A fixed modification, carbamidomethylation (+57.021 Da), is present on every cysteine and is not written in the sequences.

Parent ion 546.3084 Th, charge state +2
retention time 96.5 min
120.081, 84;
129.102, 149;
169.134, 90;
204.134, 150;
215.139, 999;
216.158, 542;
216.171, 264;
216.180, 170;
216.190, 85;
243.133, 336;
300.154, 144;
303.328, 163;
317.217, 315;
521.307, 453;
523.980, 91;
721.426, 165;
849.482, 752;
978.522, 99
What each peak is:
204.134 → y2 +GK
317.217 → y3 +L
521.307 → y5 +GF
721.426 → y7 +TV
849.482 → y9 +GA
978.522 → y10 +E
243.133 → b2 +LE
300.154 → b3 +G
129.102 → y1-H2O
215.139 → a2
120.081 → Imm-F
Assignment: LEGATVGFLGK
P(correct): 0.99
Calculated monoisotopic mass: 1090.6023 Da; Error: -0.0 ppm; Explained intensity: 72%; Bond coverage: 7 of 10; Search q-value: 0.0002; Source protein: ATP-dependent Clp protease ATP-binding subunit ClpX (clpX, B9L773); Precursor neutral mass: 1090.602 Da; Residues the ladder does not order: T5-V6, G7-F8, G10-K11

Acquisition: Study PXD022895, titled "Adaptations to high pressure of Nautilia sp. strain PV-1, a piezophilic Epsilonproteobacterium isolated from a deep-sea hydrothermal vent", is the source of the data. The sample comes from Nautilia sp. PV-1. Recorded for this sample: strain: PV-1; material: cells; genome: NZ_CP026530. Enzyme: trypsin. Instrument = Q Exactive HF.